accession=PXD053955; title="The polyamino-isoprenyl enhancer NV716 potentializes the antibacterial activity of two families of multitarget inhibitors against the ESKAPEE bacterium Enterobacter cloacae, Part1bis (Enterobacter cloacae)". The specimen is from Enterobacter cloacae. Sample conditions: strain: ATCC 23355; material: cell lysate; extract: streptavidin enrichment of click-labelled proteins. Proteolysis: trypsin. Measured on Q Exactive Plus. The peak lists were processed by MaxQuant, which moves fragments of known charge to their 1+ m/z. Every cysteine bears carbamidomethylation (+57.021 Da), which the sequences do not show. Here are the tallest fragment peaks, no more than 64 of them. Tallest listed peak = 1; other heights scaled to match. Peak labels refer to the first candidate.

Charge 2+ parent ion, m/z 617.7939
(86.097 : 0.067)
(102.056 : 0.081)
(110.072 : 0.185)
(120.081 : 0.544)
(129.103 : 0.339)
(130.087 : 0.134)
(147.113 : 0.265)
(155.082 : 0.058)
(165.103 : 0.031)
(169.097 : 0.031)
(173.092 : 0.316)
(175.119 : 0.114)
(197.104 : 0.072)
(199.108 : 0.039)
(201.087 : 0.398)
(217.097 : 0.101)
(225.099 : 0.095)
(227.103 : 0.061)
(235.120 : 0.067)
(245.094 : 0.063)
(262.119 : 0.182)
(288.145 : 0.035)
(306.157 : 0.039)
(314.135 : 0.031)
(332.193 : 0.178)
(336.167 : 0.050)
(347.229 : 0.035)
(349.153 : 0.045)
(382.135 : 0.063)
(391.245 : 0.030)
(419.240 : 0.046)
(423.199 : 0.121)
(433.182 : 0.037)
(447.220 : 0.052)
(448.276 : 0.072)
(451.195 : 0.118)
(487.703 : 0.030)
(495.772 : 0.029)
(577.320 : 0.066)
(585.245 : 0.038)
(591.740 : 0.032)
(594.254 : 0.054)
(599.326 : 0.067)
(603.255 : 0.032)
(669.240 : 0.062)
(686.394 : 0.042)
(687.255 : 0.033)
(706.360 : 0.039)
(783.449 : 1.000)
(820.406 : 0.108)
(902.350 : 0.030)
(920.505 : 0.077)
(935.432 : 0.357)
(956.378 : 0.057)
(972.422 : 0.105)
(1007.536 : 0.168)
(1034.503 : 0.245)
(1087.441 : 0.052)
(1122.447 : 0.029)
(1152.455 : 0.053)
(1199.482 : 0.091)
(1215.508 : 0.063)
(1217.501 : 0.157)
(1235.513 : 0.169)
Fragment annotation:
86.097	immonium L/I
102.056	immonium E
129.103	y1-H2O
130.087	y1-NH3
147.113	y1
173.092	a2
201.087	b2
347.229	y3
448.276	y4
577.320	y5
706.360	y6
820.406	y7
935.432	y8
1034.503	y9
Candidates, best first: {"AEVDNEETSLK": "secure, 99%"}
Modifications: none | Monoisotopic mass: 1233.5725 Da | Precursor mass error: +0.6 ppm | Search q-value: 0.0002 | Order not fixed by the main ion series: A1-E2, S9-L10